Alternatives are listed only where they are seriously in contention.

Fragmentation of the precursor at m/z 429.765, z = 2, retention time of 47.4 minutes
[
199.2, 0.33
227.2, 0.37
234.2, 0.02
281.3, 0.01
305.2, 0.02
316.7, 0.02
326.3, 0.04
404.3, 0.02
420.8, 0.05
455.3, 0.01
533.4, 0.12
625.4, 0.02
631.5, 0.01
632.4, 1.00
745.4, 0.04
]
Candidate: LLVEVASK
Confidence: very strong
Chemical formula: C39H71N9O12
Theoretical neutral mass: 857.5222 Da
Intensity explained: 98%
Order not fixed by the main ion series: S7-K8
Fragment assignments: {"234.2": "y2+", "305.2": "y3+", "404.3": "y4+", "533.4": "y5+", "632.4": "y6+", "745.4": "y7+", "227.2": "b2+", "326.3": "b3+", "455.3": "b4+", "625.4": "b6+", "199.2": "a2+", "420.8": "precursor-H2O++"}

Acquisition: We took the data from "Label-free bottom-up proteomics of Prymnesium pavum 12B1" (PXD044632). The sample was prepared from Prymnesium parvum. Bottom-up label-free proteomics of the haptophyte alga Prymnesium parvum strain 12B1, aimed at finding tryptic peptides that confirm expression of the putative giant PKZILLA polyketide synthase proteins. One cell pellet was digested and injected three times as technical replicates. Experimental condition: strain: 12B1; material: lyophilized cell pellet; extract: tryptic peptides (urea/SDS lysate). Enzymatic digestion was performed using trypsin. The measurements used Orbitrap Fusion as the mass spectrometer and CID for fragmentation. The fragment scans are low resolution (about ±0.5 m/z).